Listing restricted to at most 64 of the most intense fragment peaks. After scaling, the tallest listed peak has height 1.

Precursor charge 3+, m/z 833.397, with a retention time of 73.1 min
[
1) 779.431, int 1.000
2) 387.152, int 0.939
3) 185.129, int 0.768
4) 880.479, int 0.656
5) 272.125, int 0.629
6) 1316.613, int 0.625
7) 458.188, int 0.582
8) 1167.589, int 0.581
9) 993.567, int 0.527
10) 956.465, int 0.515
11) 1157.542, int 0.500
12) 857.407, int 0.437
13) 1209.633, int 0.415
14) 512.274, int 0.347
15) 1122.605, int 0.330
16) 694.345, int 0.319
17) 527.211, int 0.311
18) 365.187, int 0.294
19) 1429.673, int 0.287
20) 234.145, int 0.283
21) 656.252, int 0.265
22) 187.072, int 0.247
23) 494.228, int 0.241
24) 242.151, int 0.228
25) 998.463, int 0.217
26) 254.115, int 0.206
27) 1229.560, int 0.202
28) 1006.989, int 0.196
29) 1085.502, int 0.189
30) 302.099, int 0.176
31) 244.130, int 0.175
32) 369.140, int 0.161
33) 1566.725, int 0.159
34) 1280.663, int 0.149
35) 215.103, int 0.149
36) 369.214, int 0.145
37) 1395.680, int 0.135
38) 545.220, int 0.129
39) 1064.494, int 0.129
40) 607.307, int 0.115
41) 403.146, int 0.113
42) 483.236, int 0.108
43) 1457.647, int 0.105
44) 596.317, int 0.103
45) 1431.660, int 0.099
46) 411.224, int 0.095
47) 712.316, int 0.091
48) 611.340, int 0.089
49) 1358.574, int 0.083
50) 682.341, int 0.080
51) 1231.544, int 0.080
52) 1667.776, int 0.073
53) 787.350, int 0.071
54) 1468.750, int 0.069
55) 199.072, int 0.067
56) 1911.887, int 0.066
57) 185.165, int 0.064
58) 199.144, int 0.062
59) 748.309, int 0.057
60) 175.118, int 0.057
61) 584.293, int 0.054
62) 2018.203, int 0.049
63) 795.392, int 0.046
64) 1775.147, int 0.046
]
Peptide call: ALGEDTPFTHISGSEVYSLEMSK
Reliability: 99%
Modifications: none | Molecular formula: C109H168N26O39S | Theoretical neutral mass: 2497.1683 Da | Cleavages seen: 18 of 22 | Residues the ladder does not order: A1-L2, P7-F8, G13-S14, S22-K23
Ions assigned: {"234.145": "y2", "365.187": "y3", "494.228": "y4", "607.307": "y5", "694.345": "y6", "857.407": "y7", "956.465": "y8", "1085.502": "y9", "1229.560": "y11", "1316.613": "y12", "1429.673": "y13", "1566.725": "y14", "1667.776": "y15", "1911.887": "y17", "1006.989": "y18++", "1064.494": "y19++", "1157.542": "y21++", "185.129": "b2", "242.151": "b3", "998.463": "y18-NH3++", "1395.680": "b14-H2O", "302.099": "GED internal", "403.146": "GEDT internal", "483.236": "PFTH internal", "596.317": "PFTHI internal"}

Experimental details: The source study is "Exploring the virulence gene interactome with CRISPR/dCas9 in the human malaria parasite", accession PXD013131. Sample organism: Plasmodium falciparum 3D7. The sample: strain: 3D7. Protease used: trypsin. Instrument: Q Exactive HF-X (fragmentation by HCD).